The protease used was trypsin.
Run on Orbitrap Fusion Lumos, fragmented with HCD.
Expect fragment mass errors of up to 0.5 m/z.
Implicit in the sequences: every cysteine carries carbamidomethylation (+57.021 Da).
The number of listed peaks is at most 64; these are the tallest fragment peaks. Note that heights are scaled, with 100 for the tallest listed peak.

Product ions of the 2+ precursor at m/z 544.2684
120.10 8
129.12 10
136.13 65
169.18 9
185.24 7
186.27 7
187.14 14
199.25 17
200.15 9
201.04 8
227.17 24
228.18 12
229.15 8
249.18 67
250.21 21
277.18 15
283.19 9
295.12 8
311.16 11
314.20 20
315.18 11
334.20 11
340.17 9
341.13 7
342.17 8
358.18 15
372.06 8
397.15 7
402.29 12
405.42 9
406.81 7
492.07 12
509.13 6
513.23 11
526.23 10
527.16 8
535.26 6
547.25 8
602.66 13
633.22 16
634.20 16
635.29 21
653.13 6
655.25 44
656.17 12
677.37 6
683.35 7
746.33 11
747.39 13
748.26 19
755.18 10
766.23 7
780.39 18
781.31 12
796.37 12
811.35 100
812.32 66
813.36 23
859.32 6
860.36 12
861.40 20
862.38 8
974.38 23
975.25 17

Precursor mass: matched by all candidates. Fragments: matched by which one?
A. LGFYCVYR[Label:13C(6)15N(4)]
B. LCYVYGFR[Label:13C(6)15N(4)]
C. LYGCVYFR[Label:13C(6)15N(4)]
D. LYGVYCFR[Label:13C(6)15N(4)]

Choice D, LYGVYCFR[Label:13C(6)15N(4)].

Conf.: very strong, 99%
Ions assigned:
m/z 185.24: y1
m/z 492.07: y3
m/z 655.25: y4
m/z 811.35: y6
m/z 974.38: y7
m/z 277.18: b2
m/z 334.20: b3
m/z 314.20: y2-H2O
m/z 249.18: a2
m/z 535.26: precursor-H2O++
m/z 120.10: F immonium
m/z 136.13: Y immonium
m/z 656.17: y4 isotope
m/z 812.32: y6 isotope
m/z 975.25: y7 isotope